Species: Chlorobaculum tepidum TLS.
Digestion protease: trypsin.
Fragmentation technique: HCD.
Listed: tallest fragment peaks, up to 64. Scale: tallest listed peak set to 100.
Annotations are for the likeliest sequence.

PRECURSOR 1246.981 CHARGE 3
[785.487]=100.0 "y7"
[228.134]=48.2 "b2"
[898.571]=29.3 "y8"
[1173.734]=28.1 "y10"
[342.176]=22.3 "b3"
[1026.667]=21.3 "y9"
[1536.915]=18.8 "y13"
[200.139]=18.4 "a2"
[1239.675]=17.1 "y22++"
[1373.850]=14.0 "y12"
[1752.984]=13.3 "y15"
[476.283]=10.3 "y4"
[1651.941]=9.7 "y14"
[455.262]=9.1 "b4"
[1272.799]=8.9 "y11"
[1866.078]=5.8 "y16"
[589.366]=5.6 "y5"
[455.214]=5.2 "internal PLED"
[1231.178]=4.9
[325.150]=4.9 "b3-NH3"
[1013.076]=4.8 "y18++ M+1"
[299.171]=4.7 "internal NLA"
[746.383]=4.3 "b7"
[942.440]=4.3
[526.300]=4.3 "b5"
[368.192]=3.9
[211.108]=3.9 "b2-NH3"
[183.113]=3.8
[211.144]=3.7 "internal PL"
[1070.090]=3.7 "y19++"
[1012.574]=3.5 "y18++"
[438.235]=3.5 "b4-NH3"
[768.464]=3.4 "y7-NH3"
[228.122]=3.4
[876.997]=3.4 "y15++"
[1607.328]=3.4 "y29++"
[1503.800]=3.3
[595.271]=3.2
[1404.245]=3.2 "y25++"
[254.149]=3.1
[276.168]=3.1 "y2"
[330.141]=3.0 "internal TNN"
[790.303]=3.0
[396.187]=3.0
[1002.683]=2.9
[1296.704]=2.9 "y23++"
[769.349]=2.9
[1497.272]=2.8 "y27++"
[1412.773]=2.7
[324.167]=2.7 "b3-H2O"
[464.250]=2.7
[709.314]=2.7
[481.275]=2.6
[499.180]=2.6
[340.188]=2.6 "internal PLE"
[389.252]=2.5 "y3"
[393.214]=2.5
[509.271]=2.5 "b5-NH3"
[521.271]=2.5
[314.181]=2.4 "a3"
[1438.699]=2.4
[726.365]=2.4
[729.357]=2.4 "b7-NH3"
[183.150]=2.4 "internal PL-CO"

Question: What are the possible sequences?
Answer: NLNLAGYGETNNPLEDGTLTDYTVFKIPVISLTR, firm

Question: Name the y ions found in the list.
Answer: y2, y3, y4, y5, y7, y8, y9, y10, y11, y12, y13, y14, y15, y16, y18, y19, y22, y23, y25, y27 and y29.